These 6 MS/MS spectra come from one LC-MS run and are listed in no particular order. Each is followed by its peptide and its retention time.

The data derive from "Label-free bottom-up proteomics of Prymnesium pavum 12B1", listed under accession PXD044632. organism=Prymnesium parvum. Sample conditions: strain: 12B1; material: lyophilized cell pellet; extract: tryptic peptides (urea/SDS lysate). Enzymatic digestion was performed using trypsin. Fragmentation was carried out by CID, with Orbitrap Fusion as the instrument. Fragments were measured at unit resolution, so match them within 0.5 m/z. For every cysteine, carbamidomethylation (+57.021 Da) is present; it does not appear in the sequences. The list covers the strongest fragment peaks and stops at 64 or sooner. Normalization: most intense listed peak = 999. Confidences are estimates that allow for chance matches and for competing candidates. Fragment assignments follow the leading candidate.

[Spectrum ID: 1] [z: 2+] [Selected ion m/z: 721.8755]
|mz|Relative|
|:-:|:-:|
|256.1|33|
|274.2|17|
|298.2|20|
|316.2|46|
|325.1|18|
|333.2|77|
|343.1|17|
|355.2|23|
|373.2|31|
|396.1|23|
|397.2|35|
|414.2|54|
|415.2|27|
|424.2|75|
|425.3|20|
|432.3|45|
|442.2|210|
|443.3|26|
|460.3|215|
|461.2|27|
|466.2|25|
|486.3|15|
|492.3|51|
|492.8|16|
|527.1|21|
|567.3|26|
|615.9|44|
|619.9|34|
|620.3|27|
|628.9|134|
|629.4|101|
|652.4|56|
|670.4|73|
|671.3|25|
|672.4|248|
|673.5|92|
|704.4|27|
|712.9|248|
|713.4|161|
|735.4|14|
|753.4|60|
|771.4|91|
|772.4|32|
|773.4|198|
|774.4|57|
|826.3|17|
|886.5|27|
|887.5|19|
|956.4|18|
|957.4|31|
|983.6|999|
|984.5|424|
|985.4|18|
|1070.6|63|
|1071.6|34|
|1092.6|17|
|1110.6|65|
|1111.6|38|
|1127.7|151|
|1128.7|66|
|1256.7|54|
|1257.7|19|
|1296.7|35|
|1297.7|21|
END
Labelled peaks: [(333.2, "y2 +WK"), (672.4, "y5 +PEI"), (773.4, "y6 +T"), (886.5, "y7 +I"), (983.6, "y8 +P"), (492.3, "y8^2"), (1070.6, "y9 +S"), (1127.7, "y10 +G"), (1256.7, "y11 +E"), (628.9, "y11^2"), (373.2, "b4"), (460.3, "b5 +S"), (670.4, "b7 +PI"), (771.4, "b8 +T"), (1110.6, "b11 +PEI"), (1296.7, "b12 +W"), (298.2, "b3-18"), (355.2, "b4-18"), (442.2, "b5-18"), (652.4, "b7-18"), (753.4, "b8-18"), (1092.6, "b11-18"), (432.3, "a5"), (712.9, "precursor-18^2"), (461.2, "b5 iso1"), (671.3, "b7 iso1"), (673.5, "y5 iso1"), (772.4, "b8 iso1"), (774.4, "y6 iso1"), (887.5, "y7 iso1"), (984.5, "y8 iso1"), (1071.6, "y9 iso1"), (1111.6, "b11 iso1"), (1128.7, "y10 iso1"), (1257.7, "y11 iso1"), (1297.7, "b12 iso1")]
Potential peptides:
* SVEGSPITPEIWK (firm)
Retention time: 85.1 min

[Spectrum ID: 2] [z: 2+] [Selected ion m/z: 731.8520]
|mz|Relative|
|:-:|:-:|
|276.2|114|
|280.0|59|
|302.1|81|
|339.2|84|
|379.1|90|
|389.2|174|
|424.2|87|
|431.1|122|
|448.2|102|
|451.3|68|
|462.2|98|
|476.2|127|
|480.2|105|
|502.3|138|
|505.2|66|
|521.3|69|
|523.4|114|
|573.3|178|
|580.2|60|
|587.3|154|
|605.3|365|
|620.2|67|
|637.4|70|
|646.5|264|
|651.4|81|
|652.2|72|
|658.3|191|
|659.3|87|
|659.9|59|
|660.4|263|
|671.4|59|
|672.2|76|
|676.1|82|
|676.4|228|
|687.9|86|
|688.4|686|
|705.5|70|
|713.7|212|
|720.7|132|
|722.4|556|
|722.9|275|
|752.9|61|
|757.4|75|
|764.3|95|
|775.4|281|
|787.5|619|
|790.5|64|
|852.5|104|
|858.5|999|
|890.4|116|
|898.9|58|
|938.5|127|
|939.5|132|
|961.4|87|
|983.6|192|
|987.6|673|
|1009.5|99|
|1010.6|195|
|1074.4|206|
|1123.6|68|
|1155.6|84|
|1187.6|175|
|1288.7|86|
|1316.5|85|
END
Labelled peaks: [(276.2, "y2 +EK"), (389.2, "y3 +I"), (502.3, "y4 +L"), (573.3, "y5 +A"), (688.4, "y6 +D"), (787.5, "y7 +V"), (858.5, "y8 +A"), (987.6, "y9 +E"), (1288.7, "y11 +DW"), (476.2, "b4"), (605.3, "b5 +E"), (676.4, "b6 +A"), (775.4, "b7 +V"), (890.4, "b8 +D"), (961.4, "b9 +A"), (1074.4, "b10 +L"), (1187.6, "b11 +I"), (1316.5, "b12 +E"), (671.4, "y6-17"), (1155.6, "y10-18"), (658.3, "b6-18"), (757.4, "b7-18"), (448.2, "a4"), (587.3, "b5-18 or y10^2"), (722.4, "precursor-18^2"), (659.3, "b6-18 iso1")]
Potential peptides:
* SSDWEAVDALIEK (firm)
Retention time: 102.1 min

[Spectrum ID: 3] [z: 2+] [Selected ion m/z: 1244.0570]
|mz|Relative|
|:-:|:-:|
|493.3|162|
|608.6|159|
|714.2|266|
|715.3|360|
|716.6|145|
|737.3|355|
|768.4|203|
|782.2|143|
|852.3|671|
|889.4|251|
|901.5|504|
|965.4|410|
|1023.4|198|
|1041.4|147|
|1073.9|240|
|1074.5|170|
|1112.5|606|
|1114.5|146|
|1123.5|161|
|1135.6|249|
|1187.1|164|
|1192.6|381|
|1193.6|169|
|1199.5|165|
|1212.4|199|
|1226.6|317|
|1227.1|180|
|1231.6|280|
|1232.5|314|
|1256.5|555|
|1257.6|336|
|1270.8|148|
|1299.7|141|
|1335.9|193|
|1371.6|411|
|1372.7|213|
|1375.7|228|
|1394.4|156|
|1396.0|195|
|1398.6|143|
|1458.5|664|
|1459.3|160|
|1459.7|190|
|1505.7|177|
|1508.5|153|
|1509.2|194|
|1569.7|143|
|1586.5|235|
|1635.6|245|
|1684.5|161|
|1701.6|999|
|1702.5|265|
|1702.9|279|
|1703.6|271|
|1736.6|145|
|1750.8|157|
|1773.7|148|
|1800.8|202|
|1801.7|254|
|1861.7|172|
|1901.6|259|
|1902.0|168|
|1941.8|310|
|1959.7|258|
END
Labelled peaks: [(493.3, "y4"), (737.3, "y6 +ED"), (852.3, "y7 +D"), (965.4, "y8 +L"), (1112.5, "y9 +F"), (1199.5, "y10 +S"), (1256.5, "y11 +G"), (1371.6, "y12 +D"), (1458.5, "y13 +S"), (1586.5, "y14 +Q"), (1701.6, "y15 +D"), (1800.8, "y16 +V"), (1023.4, "y19^2 +SGT"), (1073.9, "y20^2 +T"), (1123.5, "y21^2 +V"), (901.5, "b10"), (1231.6, "b13 +QSD"), (1375.7, "b15 +GS"), (1750.8, "b18 +FLD"), (1569.7, "y14-17"), (1941.8, "y18-17"), (768.4, "b9-18"), (1505.7, "b16-17"), (1257.6, "y11 iso1"), (1372.7, "y12 iso1"), (1702.5, "y15 iso1"), (1801.7, "y16 iso1")]
Potential peptides:
* AGIVTSGTVDQSDGSFLDEDQM(ox)AK (firm)
Retention time: 81.7 min

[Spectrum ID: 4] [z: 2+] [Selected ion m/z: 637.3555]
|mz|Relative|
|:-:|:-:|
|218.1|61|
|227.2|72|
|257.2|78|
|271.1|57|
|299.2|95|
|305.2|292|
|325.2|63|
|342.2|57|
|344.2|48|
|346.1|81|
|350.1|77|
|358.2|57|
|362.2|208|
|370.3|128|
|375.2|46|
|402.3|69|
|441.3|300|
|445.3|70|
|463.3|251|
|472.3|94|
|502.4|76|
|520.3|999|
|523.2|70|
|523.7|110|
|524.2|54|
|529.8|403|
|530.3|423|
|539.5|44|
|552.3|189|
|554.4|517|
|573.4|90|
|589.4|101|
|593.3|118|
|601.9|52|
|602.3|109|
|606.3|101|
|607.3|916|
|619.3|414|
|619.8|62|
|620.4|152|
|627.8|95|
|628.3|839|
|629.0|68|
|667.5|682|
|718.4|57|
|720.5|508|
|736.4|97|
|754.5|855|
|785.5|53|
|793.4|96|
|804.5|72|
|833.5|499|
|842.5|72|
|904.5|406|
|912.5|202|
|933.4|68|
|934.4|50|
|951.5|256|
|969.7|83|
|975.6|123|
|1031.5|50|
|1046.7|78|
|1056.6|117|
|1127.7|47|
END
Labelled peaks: [(218.1, "y2 +AK"), (305.2, "y3 +S"), (362.2, "y4 +G"), (463.3, "y5 +T"), (520.3, "y6 +G"), (607.3, "y7 +S"), (720.5, "y8 +L"), (833.5, "y9 +I"), (904.5, "y10 +A"), (975.6, "y11 +A"), (552.3, "y12^2 +Q"), (601.9, "y13^2 +V"), (299.2, "b3 +AVQ"), (370.3, "b4 +A"), (441.3, "b5 +A"), (554.4, "b6 +I"), (667.5, "b7 +L"), (754.5, "b8 +S"), (912.5, "b10 +GT"), (969.7, "b11 +G"), (1056.6, "b12 +S"), (1127.7, "b13 +A"), (344.2, "y4-18"), (445.3, "y5-18"), (589.4, "y7-18"), (736.4, "b8-18"), (793.4, "b9-18"), (951.5, "b11-18"), (271.1, "a3"), (342.2, "a4"), (628.3, "precursor-18^2")]
Potential peptides:
* AVQAAILSGTGSAK (firm)
Retention time: 49.0 min

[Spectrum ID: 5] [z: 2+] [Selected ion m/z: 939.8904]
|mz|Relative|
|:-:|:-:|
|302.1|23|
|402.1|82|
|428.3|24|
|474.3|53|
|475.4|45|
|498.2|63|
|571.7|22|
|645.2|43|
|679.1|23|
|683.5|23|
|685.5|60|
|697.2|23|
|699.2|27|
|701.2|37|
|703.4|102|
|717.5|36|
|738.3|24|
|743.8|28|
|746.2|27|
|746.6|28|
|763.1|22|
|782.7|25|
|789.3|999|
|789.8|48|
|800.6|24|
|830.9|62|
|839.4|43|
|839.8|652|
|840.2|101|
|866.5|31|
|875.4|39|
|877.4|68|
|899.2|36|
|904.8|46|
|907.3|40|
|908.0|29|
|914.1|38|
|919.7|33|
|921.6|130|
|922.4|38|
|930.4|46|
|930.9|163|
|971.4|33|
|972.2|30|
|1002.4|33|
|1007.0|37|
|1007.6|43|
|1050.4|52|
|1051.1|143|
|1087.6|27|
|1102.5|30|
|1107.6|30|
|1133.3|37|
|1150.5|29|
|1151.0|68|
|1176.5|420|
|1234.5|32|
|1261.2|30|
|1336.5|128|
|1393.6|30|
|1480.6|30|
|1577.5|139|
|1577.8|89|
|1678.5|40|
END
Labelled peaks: [(498.2, "y3 +CYR"), (645.2, "y4 +F"), (746.2, "y5 +T"), (877.4, "y6 +M"), (1176.5, "y9 +PSD"), (1336.5, "y10 +C"), (1393.6, "y11 +G"), (1480.6, "y12 +S"), (1577.5, "y13 +P"), (789.3, "y13^2"), (839.8, "y14^2 +T"), (302.1, "b3 +TVT"), (703.4, "b7"), (1002.4, "b10 +PSD"), (1133.3, "b11 +M"), (1234.5, "b12 +T"), (930.9, "precursor-18^2")]
Potential peptides:
* TVTPSGCPSDMTFCYR (firm)
Retention time: 76.3 min

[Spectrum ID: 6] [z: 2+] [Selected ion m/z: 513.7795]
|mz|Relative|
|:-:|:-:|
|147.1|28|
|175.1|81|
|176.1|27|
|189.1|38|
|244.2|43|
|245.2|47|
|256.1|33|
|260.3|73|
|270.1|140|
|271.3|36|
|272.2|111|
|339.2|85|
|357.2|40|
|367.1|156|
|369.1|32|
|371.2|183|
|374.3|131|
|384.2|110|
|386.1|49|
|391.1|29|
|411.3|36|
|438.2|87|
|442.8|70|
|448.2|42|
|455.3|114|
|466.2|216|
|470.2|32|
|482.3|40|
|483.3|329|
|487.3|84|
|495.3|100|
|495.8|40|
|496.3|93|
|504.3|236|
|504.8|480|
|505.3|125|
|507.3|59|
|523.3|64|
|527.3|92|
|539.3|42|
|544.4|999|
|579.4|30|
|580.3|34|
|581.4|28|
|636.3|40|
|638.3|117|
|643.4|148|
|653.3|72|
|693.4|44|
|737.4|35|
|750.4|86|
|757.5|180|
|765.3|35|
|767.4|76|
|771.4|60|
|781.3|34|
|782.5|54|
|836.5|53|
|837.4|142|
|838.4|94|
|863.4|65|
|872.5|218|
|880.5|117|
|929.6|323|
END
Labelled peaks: [(147.1, "y1 +K"), (260.3, "y2 +I"), (374.3, "y3 +N"), (487.3, "y4 +L"), (544.4, "y5 +G"), (643.4, "y6 +V"), (757.5, "y7 +N"), (872.5, "y8 +D"), (929.6, "y9 +G"), (270.1, "b3 +PGD"), (384.2, "b4 +N"), (483.3, "b5 +V"), (653.3, "b7 +GL"), (767.4, "b8 +N"), (880.5, "b9 +I"), (357.2, "y3-17"), (527.3, "y5-17"), (367.1, "b4-17"), (466.2, "b5-17"), (523.3, "b6-17"), (636.3, "b7-17"), (750.4, "b8-17"), (863.4, "b9-17"), (455.3, "a5"), (504.8, "precursor-18^2")]
Potential peptides:
* PGDNVGLNIK (firm)
Retention time: 48.0 min